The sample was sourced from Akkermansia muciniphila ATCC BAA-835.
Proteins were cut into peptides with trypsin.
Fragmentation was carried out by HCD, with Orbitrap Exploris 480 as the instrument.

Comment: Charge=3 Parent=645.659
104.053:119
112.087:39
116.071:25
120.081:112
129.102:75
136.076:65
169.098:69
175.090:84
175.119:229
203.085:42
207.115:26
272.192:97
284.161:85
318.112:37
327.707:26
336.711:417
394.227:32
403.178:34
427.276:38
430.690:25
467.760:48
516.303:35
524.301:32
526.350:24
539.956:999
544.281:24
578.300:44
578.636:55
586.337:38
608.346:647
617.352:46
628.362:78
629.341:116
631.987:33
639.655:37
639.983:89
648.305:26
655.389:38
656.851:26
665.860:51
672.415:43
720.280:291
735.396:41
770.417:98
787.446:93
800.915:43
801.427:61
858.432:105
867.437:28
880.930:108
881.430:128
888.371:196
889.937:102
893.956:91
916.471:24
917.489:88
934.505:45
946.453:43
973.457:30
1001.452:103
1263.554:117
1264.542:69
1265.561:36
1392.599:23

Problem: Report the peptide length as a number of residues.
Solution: It has 16 residues.

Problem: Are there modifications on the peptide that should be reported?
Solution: Nope.

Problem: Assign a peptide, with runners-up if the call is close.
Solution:
1. MADMRDPAIFDEVLRR (prob. 99%)

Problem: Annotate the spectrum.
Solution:
104.053,M immonium
112.087,R-17 immonium
120.081,F immonium
169.098,int PA
175.090,a2
175.119,y1
203.085,b2
272.192,y4(2+)
318.112,b3
327.707,y5-18(2+)
336.711,y5(2+)
394.227,y6(2+)
403.178,int DMR
427.276,y3-17
467.760,y7(2+)
524.301,y8(2+)
526.350,y4-17
539.956,y13(3+)
544.281,int PAIFD
578.300,y14(3+)
578.636,y14(3+) isotope
608.346,y10(2+)
639.655,parent-18(3+)
639.983,parent-17(3+)
655.389,y5-17
656.851,y11-18(2+)
665.860,y11(2+)
672.415,y5
720.280,b6
735.396,y12-17(2+)
770.417,y6-17
787.446,y6
800.915,y13-17(2+)
858.432,y14-17(2+)
880.930,b15(2+)
881.430,b15(2+) isotope
888.371,b8
893.956,y15-17(2+)
917.489,y7-17
934.505,y7
973.457,a9
1001.452,b9
1263.554,b11
1392.599,b12